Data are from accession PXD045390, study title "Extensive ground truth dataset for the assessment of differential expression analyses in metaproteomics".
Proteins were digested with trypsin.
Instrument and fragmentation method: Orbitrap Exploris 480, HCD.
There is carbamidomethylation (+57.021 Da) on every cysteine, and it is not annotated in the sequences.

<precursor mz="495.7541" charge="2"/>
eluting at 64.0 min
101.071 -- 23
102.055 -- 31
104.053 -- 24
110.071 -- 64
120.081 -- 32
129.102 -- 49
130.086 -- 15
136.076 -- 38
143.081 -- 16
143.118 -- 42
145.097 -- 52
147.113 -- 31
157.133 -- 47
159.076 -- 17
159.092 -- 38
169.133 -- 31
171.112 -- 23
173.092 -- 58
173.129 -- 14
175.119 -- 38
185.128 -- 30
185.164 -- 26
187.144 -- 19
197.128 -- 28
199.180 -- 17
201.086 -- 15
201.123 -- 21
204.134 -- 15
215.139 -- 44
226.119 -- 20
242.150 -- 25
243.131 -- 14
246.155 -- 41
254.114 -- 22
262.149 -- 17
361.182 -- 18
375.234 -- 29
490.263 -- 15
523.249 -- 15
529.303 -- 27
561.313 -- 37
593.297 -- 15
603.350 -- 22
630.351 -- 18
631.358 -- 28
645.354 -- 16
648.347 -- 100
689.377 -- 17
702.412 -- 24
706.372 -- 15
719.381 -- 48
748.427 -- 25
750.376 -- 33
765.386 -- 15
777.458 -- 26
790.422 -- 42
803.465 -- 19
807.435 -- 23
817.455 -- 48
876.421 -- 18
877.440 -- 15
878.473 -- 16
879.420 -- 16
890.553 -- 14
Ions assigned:
- y1, 175.119
- y2, 262.149
- y3, 375.234
- y4, 561.313
- y5, 648.347
- y6, 719.381
- y7, 790.422
- b2, 201.086
- b3-H2O, 254.114
- a1, 102.055
- a2, 173.092
- imm(W), 159.092
Interpretation: EAAASWLSR (high, 99%)
Calculated monoisotopic mass: 989.4930 Da | Cleavages seen: 7 of 8 | Measured neutral mass: 989.494 Da